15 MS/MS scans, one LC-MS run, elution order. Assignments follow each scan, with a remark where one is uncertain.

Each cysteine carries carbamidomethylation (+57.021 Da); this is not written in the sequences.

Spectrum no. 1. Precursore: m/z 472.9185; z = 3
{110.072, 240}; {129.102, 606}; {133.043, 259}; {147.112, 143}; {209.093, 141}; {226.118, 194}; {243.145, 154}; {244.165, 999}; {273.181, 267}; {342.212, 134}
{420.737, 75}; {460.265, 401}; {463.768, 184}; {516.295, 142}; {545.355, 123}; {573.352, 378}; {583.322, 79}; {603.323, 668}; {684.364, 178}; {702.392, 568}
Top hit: VRGFICTTTHPK (prob. 0.99)
Matched intensity: 57%
Bond coverage: 6 of 11
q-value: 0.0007
Protein's organism: Pseudomonas putida
Annotated peaks: 244.165 y2+, 129.102 y1-H2O+, 460.265 b4+, 573.352 b5+, 133.043 imm(C(cam)), 110.072 imm(H), 684.364 y6+, 147.112 y1+, 545.355 a5+, 583.322 y5+

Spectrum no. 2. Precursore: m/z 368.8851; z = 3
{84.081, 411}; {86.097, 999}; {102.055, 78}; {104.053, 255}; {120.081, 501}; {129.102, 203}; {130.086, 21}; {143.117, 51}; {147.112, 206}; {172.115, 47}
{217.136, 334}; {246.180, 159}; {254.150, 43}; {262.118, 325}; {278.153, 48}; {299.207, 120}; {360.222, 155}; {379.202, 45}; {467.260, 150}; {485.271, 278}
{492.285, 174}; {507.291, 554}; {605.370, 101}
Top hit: KAVEGLFNVK (prob. 0.99)
Matched intensity: 80%
Bond coverage: 6 of 9
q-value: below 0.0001
Protein's organism: Pseudomonas putida
Annotated peaks: 86.097 imm(L/I), 507.291 y4+, 120.081 imm(F), 84.081 imm(K-NH3), 262.118 internal-FN, 485.271 b5+, 147.112 y1+, 129.102 y1-H2O+, 246.180 y2+, 360.222 y3+, 467.260 b5-H2O+, 299.207 b3+, 102.055 imm(E), 254.150 y4++, 130.086 y1-NH3+

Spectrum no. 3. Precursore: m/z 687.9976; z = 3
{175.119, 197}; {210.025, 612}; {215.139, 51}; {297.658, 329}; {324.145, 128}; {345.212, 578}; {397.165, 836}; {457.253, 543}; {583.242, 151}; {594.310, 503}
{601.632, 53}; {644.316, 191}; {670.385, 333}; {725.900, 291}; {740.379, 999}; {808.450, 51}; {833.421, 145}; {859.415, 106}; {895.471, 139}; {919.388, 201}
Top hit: CVHWPEGTSLSTLHGGAPR (prob. 0.90)
Matched intensity: 64%
Bond coverage: 8 of 18
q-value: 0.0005
Protein's organism: Pseudomonas putida
Annotated peaks: 740.379 y15++, 397.165 b3+, 457.253 y5+, 594.310 y6+, 297.658 y6++, 175.119 y1+, 583.242 b4+, 833.421 y16++, 895.471 y9+, 324.145 internal-HW, 601.632 y17+++, 808.450 y8+, 215.139 internal-TL

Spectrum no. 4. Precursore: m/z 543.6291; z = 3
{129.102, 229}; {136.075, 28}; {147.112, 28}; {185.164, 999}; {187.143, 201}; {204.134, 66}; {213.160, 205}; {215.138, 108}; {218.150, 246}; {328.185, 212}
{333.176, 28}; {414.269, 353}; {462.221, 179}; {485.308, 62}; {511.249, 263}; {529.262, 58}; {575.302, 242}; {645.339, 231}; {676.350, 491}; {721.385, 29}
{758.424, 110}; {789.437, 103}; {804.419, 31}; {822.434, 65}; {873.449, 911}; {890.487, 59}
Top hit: EGDKVPLTLTIEDAK (prob. 0.99)
Matched intensity: 58%
Bond coverage: 9 of 14
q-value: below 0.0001
Protein's organism: Pseudomonas putida
Annotated peaks: 873.449 y8-NH3+, 676.350 y6+, 511.249 b5-H2O+, 218.150 y2+, 575.302 y5+, 129.102 y1-H2O+, 187.143 internal-LT-CO, 462.221 y4+, 215.138 internal-LT, 789.437 y7+, 822.434 b8-H2O+, 890.487 y8+, 529.262 b5+, 721.385 b7-H2O+, 147.112 y1+, 333.176 y3+
Probably co-isolated: VIDLCAPIGK [z=2] - 204.134 y2+, 213.160 b2+, 328.185 b3+, 414.269 y4+, 485.308 y5+, 645.339 y6+, 758.424 y7+

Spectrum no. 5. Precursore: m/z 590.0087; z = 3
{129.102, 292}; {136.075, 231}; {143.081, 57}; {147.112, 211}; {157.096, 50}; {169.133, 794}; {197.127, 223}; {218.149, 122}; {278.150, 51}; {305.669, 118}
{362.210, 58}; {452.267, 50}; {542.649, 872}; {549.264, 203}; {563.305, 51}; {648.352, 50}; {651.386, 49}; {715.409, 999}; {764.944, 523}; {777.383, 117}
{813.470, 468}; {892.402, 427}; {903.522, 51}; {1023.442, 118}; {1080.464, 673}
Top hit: AAPVQERIPAAYVALAK (prob. 0.90)
Matched intensity: 72%
Bond coverage: 7 of 16
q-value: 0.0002
Protein's organism: Pseudomonas putida
Annotated peaks: 715.409 y13++, 542.649 y15+++, 169.133 internal-PV-CO, 764.944 y14++, 813.470 y15++, 129.102 y1-H2O+, 136.075 imm(Y), 197.127 internal-PV, 147.112 y1+, 218.149 y2+, 143.081 b2+, 903.522 y9+, 452.267 y9++, 651.386 y12++

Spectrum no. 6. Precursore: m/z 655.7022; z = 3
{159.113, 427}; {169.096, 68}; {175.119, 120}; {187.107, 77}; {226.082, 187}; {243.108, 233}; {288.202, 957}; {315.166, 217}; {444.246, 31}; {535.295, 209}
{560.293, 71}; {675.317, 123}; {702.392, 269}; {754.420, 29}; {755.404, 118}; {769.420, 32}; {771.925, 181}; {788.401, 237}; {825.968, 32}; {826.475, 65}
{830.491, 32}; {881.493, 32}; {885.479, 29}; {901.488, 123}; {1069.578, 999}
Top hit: SVQLIKDHDVKWIDLR (prob. 0.90)
Matched intensity: 46%
Bond coverage: 7 of 15
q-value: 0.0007
Protein's organism: Pseudomonas putida
Annotated peaks: 288.202 y2+, 159.113 a2+, 702.392 y5+, 315.166 b3+, 175.119 y1+, 187.107 b2+, 169.096 b2-H2O+, 825.968 y13++, 830.491 y6+, 769.420 y12++
Probably co-isolated: NQPAILDAQWR [z=2] - 243.108 b2+, 560.293 y4+, 675.317 y5+, 788.401 y6+, 901.488 y7+, 1069.578 y9+

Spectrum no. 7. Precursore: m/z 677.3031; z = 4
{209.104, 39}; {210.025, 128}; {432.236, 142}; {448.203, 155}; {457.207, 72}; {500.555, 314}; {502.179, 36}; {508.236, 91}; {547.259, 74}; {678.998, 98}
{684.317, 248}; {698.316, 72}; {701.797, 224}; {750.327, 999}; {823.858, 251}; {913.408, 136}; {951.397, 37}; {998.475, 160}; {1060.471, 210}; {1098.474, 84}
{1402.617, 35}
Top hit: GSRPDANNTFFPSDSDGSAVHDWAR (prob. 0.90)
Matched intensity: 86%
Bond coverage: 9 of 24
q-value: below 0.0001
Protein's organism: Pseudomonas putida
Annotated peaks: 750.327 y14++, 500.555 y14+++, 823.858 y15++, 684.317 y5+, 701.797 y13++, 1060.471 b10+, 998.475 y9+, 448.203 b9-H2O++, 432.236 y3+, 913.408 b9+, 547.259 y4+, 698.316 b7+, 457.207 b9++, 502.179 internal-PSDSD

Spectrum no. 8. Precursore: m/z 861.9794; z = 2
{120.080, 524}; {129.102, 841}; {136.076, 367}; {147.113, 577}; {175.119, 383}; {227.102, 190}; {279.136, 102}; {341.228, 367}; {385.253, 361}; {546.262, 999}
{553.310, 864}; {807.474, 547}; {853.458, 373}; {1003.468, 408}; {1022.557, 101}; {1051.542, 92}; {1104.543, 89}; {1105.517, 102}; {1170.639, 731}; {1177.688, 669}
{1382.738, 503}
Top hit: AIRPDLILAVDQEGGR (prob. 0.60) / AIRPDLLLAVDQEGGR (prob. 0.25)
Annotated peaks under the best match: 546.262 y5+, 553.310 b5+, 1170.639 y11+, 1177.688 b11+, 1382.738 y13+, 175.119 y1+, 853.458 parent-NH3++, 341.228 b3+

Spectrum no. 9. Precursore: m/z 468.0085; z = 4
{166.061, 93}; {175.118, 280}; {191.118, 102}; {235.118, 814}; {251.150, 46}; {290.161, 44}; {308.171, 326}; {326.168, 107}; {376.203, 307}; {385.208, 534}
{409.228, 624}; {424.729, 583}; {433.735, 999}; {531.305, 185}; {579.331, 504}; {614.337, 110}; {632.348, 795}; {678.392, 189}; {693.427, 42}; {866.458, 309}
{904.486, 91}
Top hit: VGLHLTGPLDPHTGWIR (prob. 0.90)
Matched intensity: 79%
Bond coverage: 6 of 16
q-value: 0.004
Protein's organism: Pseudomonas putida
Annotated peaks: 433.735 y7++, 235.118 internal-PH, 632.348 y5+, 424.729 y7-H2O++, 385.208 y6++, 308.171 y5-NH3++, 866.458 y7+, 376.203 y6-H2O++, 175.118 y1+, 678.392 b7+, 531.305 y4+, 614.337 y5-H2O+, 326.168 internal-PLD, 251.150 internal-LH

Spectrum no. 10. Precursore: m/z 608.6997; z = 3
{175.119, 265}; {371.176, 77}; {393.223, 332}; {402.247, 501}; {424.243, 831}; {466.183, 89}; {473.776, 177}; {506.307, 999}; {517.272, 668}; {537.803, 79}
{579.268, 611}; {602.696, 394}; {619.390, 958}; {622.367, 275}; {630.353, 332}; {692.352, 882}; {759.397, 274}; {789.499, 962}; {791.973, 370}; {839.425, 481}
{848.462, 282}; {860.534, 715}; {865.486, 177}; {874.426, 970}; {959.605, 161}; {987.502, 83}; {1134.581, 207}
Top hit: QLLRQPEVAGLIIFAR (prob. 0.85) / QLLRQPEVAGLILFAR (prob. 0.15)
Matched intensity: 57%
Bond coverage: 8 of 15
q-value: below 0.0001
Protein's organism: Pseudomonas putida
Annotated peaks under the best match: 506.307 y4+, 789.499 y7+, 619.390 y5+, 424.243 b7-H2O++, 860.534 y8+, 602.696 parent-H2O+++, 791.973 y14++, 393.223 y3+, 848.462 b7-NH3+, 622.367 b5-NH3+, 175.119 y1+, 473.776 b8-H2O++, 865.486 b7+, 959.605 y9+, 537.803 b10-H2O++

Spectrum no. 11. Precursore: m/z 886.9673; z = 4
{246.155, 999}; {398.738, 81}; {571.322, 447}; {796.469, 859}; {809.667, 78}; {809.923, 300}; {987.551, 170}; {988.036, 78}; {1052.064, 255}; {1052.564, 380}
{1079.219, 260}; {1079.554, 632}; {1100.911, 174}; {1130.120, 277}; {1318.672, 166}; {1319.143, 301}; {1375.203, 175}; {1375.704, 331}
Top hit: LPVPKEVCEAYGVEGLEFGREYIIPKPLDAR (prob. 0.90)
Matched intensity: 86%
Bond coverage: 9 of 30
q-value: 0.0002
Protein's organism: Pseudomonas putida
Annotated peaks: 246.155 y2+, 796.469 y7+, 1079.554 y28+++ M+1, 571.322 y5+, 1052.564 b9+, 1375.704 b24++ M+1, 1130.120 y20++, 1079.219 y28+++, 1052.064 y18++, 1375.203 b24++, 987.551 y17++, 1318.672 b23++, 398.738 y7++, 809.667 y28++++

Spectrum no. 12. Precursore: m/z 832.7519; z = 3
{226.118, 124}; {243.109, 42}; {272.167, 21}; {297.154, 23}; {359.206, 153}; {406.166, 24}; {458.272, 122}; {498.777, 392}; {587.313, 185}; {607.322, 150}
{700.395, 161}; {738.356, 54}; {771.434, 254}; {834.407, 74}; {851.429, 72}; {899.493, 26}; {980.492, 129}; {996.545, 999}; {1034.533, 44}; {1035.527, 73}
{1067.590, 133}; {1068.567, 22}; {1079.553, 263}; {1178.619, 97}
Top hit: GLTFEEVTFYGGQAPQALEVSPR (prob. 0.90)
Matched intensity: 75%
Bond coverage: 8 of 22
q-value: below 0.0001
Protein's organism: Pseudomonas putida
Annotated peaks: 996.545 y9+, 498.777 y9++, 771.434 y7+, 587.313 y5+, 700.395 y6+, 359.206 y3+, 1067.590 y10+, 226.118 internal-PQ, 458.272 y4+, 1178.619 y11-NH3+, 243.109 internal-GGQ, 899.493 y8+, 297.154 internal-QAP

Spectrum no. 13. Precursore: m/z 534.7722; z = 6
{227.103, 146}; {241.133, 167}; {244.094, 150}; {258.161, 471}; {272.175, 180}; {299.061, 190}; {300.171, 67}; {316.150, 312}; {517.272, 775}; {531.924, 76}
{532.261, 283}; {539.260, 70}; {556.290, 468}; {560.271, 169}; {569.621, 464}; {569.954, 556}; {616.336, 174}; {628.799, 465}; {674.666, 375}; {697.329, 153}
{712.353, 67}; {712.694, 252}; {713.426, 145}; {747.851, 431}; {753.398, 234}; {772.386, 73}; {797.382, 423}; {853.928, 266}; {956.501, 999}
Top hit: WLSANPDWVLSDILVTHHHNDHVGGVER (prob. 0.90)
Matched intensity: 60%
Bond coverage: 12 of 27
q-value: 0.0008
Protein's organism: Pseudomonas putida
Annotated peaks: 517.272 y5+, 569.954 y15+++ M+1, 628.799 y11++, 569.621 y15+++, 747.851 y13++, 797.382 y14++, 674.666 y18+++, 316.150 internal-LSD, 853.928 y15++, 753.398 y7+, 272.175 a2+, 616.336 y6+, 560.271 y10++, 697.329 y12++, 531.924 y14+++, 712.353 y19+++, 300.171 b2+

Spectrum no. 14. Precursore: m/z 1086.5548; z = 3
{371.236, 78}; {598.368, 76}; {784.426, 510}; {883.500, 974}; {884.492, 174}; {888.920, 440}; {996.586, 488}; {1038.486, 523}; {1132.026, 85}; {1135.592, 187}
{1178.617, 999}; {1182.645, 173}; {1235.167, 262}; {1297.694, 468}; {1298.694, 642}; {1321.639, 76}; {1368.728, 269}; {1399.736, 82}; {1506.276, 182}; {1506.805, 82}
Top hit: AGEVLFSPSHHQVNASDLADWIVADNLPVR (prob. 0.90)
Matched intensity: 70%
Bond coverage: 9 of 29
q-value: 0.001
Protein's organism: Pseudomonas putida
Annotated peaks: 883.500 y8+, 1298.694 y11+ M+1, 1038.486 b20++, 784.426 y7+, 996.586 y9+, 1297.694 y11+, 888.920 b17++, 1368.728 y12+, 1182.645 y10+, 371.236 y3+, 1321.639 b25-H2O++, 598.368 y5+

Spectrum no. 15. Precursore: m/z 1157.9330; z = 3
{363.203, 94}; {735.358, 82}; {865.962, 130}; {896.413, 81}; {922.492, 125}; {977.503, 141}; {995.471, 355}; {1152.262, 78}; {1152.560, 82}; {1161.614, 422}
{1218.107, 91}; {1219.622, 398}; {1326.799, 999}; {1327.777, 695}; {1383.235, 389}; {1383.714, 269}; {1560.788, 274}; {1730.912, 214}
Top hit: TAEYELTTKLDYSILGLNNLELMSDKLEVR (prob. 0.60)
Annotated peaks: 1161.614 y20++, 1219.622 y10+, 1383.235 y24++, 1560.788 y13+, 1730.912 y15+, 977.503 y8+, 865.962 y15++, 922.492 y16++, 1152.262 parent-NH3+++

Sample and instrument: Sample species: Pseudomonas putida KT2440. For digestion, trypsin was used. These spectra were measured on LTQ Orbitrap XL.